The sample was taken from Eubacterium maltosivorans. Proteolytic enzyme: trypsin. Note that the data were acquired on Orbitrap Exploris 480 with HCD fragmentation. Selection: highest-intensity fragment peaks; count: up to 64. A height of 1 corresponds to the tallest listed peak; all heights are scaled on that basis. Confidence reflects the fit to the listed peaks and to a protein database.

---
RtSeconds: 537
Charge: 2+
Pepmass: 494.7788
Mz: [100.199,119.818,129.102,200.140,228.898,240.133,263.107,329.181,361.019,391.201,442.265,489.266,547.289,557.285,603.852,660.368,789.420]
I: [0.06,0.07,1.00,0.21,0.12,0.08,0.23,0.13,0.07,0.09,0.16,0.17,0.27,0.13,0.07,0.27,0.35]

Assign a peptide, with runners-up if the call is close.
AKELGVKPM[Oxidation] [99%]

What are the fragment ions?
y7: 789.42
y5: 547.29
y6: 660.37
y2: 263.11
b2: 200.14
b4: 442.27
b3: 329.18
y3: 391.20